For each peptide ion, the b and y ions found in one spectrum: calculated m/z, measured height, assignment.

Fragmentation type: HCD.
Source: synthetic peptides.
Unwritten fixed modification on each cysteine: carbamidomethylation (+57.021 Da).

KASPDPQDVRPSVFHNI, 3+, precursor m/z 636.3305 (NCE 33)
> 704.870=999 [y12++]
> 762.894=872 [b14++]
> 639.826=771 [b12++]
> 499.251=719 [b5]
> 200.139=568 [b2]
> 534.801=527 [y9++]
> 383.204=455 [y3]
> 839.389=441 [b8]
> 246.145=391 [y2]
> 287.171=384 [b3]
> 810.910=294 [y14++]
> 689.360=265 [b13++]
> 831.423=197 [b15++]
> 854.426=169 [y15++]
> 530.272=132 [y4]
> 596.309=124 [b11++]
> 889.945=114 [y16++]
> 762.384=101 [y13++]
> 813.425=100 [y7]
> 1068.595=96 [y9]
> 132.102=62 [y1]
> 1183.622=48 [y10]
> 969.526=48 [y8]
> 1278.644=42 [b12]
> 724.362=32 [b7]
> 547.783=27 [b10++]
> 656.344=22 [y11++]
> 1408.733=21 [y12]
> 629.341=19 [y5]
> 485.267=17 [y8++]
> 407.216=16 [y7++]
> 716.373=16 [y6]
> 420.198=14 [b8++]

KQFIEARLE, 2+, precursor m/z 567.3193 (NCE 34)
> 877.478=999 [y7]
> 488.283=464 [y4]
> 1005.536=417 [y8]
> 617.325=371 [y5]
> 730.409=361 [y6]
> 257.161=242 [b2]
> 404.229=98 [b3]
> 148.060=66 [y1]
> 261.145=56 [y2]
> 417.246=55 [y3]
> 437.251=51 [b7++]
> 517.313=24 [b4]
> 493.793=19 [b8++]
> 365.708=17 [y6++]
> 646.356=14 [b5]
> 717.393=7 [b6]
> 359.200=5 [b6++]
> 873.494=5 [b7]
> 439.243=3 [y7++]

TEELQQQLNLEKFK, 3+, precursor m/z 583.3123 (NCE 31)
> 759.420=999 [y12++]
> 231.098=787 [b2]
> 778.446=463 [y6]
> 360.140=327 [b3]
> 694.898=323 [y11++]
> 891.530=312 [y7]
> 823.941=265 [y13++]
> 638.356=256 [y10++]
> 147.113=253 [y1]
> 294.181=226 [y2]
> 574.327=222 [y9++]
> 1019.588=187 [y8]
> 664.403=172 [y5]
> 422.276=172 [y3]
> 551.319=160 [y4]
> 1147.647=145 [y9]
> 601.283=98 [b5]
> 473.224=92 [b4]
> 729.341=60 [b6]
> 510.298=58 [y8++]
> 801.412=46 [b13++]
> 1275.706=45 [y10]
> 389.727=42 [y6++]
> 857.400=42 [b7]
> 727.878=32 [b12++]

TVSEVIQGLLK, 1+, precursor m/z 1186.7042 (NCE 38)
> 417.198=999 [b4]
> 201.123=748 [b2]
> 430.302=397 [y4]
> 516.266=328 [b5]
> 260.197=326 [y2]
> 288.155=232 [b3]
> 558.361=210 [y5]
> 147.113=199 [y1]
> 671.445=190 [y6]
> 814.430=120 [b8]
> 629.350=103 [b6]

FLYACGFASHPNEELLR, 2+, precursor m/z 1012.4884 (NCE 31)
> 870.468=999 [y7]
> 882.412=611 [y15++]
> 1165.596=386 [y10]
> 1094.559=365 [y9]
> 800.880=350 [y14++]
> 1007.527=338 [y8]
> 1369.686=332 [y12]
> 765.362=283 [y13++]
> 1529.717=240 [y13]
> 261.160=228 [b2]
> 424.223=168 [b3]
> 1154.509=164 [b10]
> 938.954=117 [y16++]
> 1312.664=107 [y11]
> 175.119=103 [y1]
> 685.347=102 [y12++]
> 1600.754=91 [y14]
> 495.260=84 [b4]
> 401.287=72 [y3]
> 530.330=71 [y4]
> 859.381=51 [b7]
> 1017.450=43 [b9]
> 930.418=42 [b8]
> 656.836=36 [y11++]
> 1763.817=33 [y15]
> 655.291=32 [b5]
> 773.415=30 [y6]
> 712.312=19 [b6]
> 288.203=15 [y2]
> 504.267=12 [y8++]
> 1494.647=12 [b13]
> 659.372=12 [y5]

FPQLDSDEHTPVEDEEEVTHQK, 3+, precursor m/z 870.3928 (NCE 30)
> 870.432=999 [y7]
> 1439.665=169 [y12]
> 720.336=127 [y12++]
> 585.757=89 [b10++]
> 1170.506=78 [b10]
> 1243.544=74 [y10]
> 513.278=73 [y4]
> 412.230=70 [y3]
> 1114.501=67 [y9]
> 999.474=64 [y8]
> 1062.454=60 [y18++]
> 535.233=59 [b9++]
> 932.400=52 [b8]
> 612.346=50 [y5]
> 770.860=47 [y13++]
> 245.128=47 [b2]
> 803.357=42 [b7]
> 1069.458=39 [b9]
> 486.271=39 [b4]
> 373.187=25 [b3]
> 601.298=25 [b5]
> 741.389=25 [y6]
> 1118.996=25 [y19++]
> 1004.940=20 [y17++]
> 903.911=19 [y15++]
> 839.389=16 [y14++]
> 275.171=15 [y2]
> 934.895=15 [b16++]
> 147.113=12 [y1]